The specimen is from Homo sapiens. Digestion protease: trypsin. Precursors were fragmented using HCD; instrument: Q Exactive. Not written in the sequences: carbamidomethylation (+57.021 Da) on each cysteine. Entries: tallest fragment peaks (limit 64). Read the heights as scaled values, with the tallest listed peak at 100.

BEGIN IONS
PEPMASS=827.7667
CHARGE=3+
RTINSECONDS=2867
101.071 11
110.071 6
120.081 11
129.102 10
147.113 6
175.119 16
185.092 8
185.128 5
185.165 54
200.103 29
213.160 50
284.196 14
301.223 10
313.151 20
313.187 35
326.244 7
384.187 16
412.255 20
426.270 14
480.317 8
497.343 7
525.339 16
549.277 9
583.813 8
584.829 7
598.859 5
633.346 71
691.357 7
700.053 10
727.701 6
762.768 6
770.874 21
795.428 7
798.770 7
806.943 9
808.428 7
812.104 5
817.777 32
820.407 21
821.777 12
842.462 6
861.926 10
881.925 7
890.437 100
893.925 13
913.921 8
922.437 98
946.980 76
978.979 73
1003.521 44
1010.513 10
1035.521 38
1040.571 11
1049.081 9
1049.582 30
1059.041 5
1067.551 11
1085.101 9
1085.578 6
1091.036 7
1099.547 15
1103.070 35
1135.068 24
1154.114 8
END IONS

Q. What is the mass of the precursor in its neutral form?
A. Take the m/z, subtract 1.00728, multiply what remains by 3, and you get 2480.278 Da.

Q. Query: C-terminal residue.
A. Arginine (R).

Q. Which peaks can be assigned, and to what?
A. Imm-Q at 101.071, Imm-H at 110.071, y1 at 175.119, LA internal at 185.128, a2 at 185.165, AQ internal at 200.103, b2 at 213.160, b3 at 284.196, LAQ internal at 313.187, b4 at 412.255, LAQL internal at 426.270, a5 at 497.343, b5 at 525.339, y4 at 549.277, y9^2 at 583.813, y10^2 at 633.346, y12^2 at 770.874, y13^2 at 820.407, y14-CH4SO^2 at 861.926, y15-CH4SO^2 at 890.437, y14^2 at 893.925, y15-NH3^2 at 913.921, y15^2 at 922.437, y16-CH4SO^2 at 946.980, y16^2 at 978.979, y17-CH4SO^2 at 1003.521, y8 at 1010.513, y17^2 at 1035.521, y18-CH4SO^2 at 1067.551, y18-NH3^2 at 1091.036, y18^2 at 1099.547, y19-CH4SO^2 at 1103.070, y19^2 at 1135.068

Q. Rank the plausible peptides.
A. VLAQLLGM[+15.9949]VCDVRPQVHPNYR (prob. 99%)